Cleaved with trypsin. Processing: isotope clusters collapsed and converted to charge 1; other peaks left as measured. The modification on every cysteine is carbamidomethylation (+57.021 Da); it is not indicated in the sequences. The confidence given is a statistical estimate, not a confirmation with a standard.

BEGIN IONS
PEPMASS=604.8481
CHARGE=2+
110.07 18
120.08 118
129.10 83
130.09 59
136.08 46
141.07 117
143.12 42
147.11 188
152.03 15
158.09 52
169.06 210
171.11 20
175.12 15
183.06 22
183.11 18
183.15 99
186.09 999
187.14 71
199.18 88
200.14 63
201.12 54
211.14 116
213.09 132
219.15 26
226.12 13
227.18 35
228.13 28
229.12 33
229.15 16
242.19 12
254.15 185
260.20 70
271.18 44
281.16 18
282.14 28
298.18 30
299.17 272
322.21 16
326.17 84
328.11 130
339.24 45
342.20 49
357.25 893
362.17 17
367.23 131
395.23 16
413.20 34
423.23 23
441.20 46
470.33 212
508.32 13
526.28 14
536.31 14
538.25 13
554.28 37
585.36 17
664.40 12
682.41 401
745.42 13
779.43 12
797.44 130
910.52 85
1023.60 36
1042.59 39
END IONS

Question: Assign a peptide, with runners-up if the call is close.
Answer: ANLLDPDIPLK 0.99

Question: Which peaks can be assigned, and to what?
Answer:
y1-H2O 129.10
y1-NH3 130.09
y1 147.11
a2 158.09
b2-NH3 169.06
int IP-CO 183.15
b2 186.09
int LL-CO 199.18
int NL-CO 200.14
int LD-CO 201.12
int IP 211.14
int DP 213.09
int LL 227.18
int NL 228.13
int LD 229.12
y2-H2O 242.19
y2 260.20
a3 271.18
b3-H2O 281.16
b3-NH3 282.14
b3 299.17
int LDP 326.17
int DPD 328.11
y3-H2O 339.24
int LLD 342.20
y3 357.25
b4-NH3 395.23
int LDPD 441.20
y4 470.33
int PDIPL 536.31
y5 585.36
y6-H2O 664.40
y6 682.41
y7-H2O 779.43
y7 797.44
y8 910.52
y9 1023.60

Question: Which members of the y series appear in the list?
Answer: y1, y2, y3, y4, y5, y6, y7, y8 and y9.

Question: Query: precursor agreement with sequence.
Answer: Computed m/z 604.8479, giving +0.3 ppm error.